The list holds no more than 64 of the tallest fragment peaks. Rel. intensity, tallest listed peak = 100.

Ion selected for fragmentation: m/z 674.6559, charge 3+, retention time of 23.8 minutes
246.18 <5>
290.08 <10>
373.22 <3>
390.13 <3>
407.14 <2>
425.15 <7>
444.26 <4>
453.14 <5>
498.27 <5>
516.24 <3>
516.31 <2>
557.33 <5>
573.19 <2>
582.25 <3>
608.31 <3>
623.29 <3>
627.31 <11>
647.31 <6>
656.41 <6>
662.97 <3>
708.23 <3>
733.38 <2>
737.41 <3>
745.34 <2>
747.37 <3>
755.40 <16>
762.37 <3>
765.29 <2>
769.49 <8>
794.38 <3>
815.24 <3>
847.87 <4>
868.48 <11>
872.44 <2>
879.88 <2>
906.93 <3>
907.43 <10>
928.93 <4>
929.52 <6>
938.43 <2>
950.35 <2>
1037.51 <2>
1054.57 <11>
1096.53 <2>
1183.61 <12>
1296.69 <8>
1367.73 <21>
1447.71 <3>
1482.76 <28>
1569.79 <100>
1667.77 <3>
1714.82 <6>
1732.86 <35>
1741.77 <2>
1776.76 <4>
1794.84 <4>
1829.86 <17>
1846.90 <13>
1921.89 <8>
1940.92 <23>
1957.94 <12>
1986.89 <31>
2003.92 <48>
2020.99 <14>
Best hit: (+27.99)-M(+15.99)NYSDAIEWLKEHDVK
How sure: medium, 80%
Not ruled out: none
Matched peaks:
246.18 <5> "y2"
290.08 <10> "b2"
373.22 <3> "?"
390.13 <3> "?"
407.14 <2> "?"
425.15 <7> "a3"
444.26 <4> "?"
453.14 <5> "b3"
498.27 <5> "y4"
516.24 <3> "?"
516.31 <2> "?"
557.33 <5> "?"
573.19 <2> "?"
582.25 <3> "?"
608.31 <3> "?"
623.29 <3> "?"
627.31 <11> "y5"
647.31 <6> "?"
656.41 <6> "?"
662.97 <3> "?"
708.23 <3> "b6-H2O"
733.38 <2> "y12-NH3²⁺"
737.41 <3> "y6-H2O"
745.34 <2> "?"
747.37 <3> "?"
755.40 <16> "y6"
762.37 <3> "?"
765.29 <2> "?"
769.49 <8> "?"
794.38 <3> "?"
815.24 <3> "?"
847.87 <4> "?"
868.48 <11> "y7"
872.44 <2> "?"
879.88 <2> "b14-H2O²⁺"
906.93 <3> "?"
907.43 <10> "?"
928.93 <4> "?"
929.52 <6> "?"
938.43 <2> "?"
950.35 <2> "b8-H2O"
1037.51 <2> "?"
1054.57 <11> "y8"
1096.53 <2> "?"
1183.61 <12> "y9"
1296.69 <8> "y10"
1367.73 <21> "y11"
1447.71 <3> "?"
1482.76 <28> "y12"
1569.79 <100> "y13"
1667.77 <3> "?"
1714.82 <6> "y14-H2O"
1732.86 <35> "y14"
1741.77 <2> "?"
1776.76 <4> "b14"
1794.84 <4> "?"
1829.86 <17> "y15-NH3"
1846.90 <13> "y15"
1921.89 <8> "?"
1940.92 <23> "?"
1957.94 <12> "?"
1986.89 <31> "?"
2003.92 <48> "?"
2020.99 <14> "?"

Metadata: In terms of species, the sample is from Mus musculus. Brain tissue sonicated in urea/SDS lysis buffer, lipid and nucleic acid removal, pre-clearing, enrichment of azide-labelled proteins on DBCO agarose beads, digestion, desalting; nanoElute C18 25 cm, 32 min gradient, timsTOF Pro DDA-PASEF. Sample conditions: extract: BONCAT-labelled protein enrichment (DBCO beads). enzyme=trypsin. Instrument for these spectra: timsTOF Pro.